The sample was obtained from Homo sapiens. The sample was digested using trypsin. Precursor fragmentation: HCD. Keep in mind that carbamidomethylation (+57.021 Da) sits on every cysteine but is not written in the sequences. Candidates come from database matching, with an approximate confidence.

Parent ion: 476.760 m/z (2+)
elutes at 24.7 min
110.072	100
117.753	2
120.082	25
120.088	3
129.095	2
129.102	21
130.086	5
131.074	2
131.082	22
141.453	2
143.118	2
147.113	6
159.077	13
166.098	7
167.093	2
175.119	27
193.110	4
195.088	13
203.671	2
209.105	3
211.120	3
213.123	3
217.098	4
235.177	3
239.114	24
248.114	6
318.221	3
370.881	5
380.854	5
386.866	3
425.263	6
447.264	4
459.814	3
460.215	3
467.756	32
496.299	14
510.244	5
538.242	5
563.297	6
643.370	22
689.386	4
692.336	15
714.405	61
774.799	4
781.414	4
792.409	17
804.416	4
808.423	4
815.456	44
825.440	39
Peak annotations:
  110.07 Imm-H
  120.08 Imm-F
  175.12 y1+
  209.11 internal-AH
  211.12 a2+
  239.11 b2+
  425.26 y3+
  467.76 parent-H2O++
  496.30 y4+
  510.24 b5-H2O+
  643.37 y5+
  714.41 y6+
  815.46 y7+
Candidate: HTAFAHLR
Posterior probability: 99%
Also possible: none
PTMs: none; Theoretical neutral mass: 951.5039 Da; Matched intensity: 59%; Species: Homo sapiens; Neutral mass: 951.505 Da; Order not fixed by the main ion series: H6-L7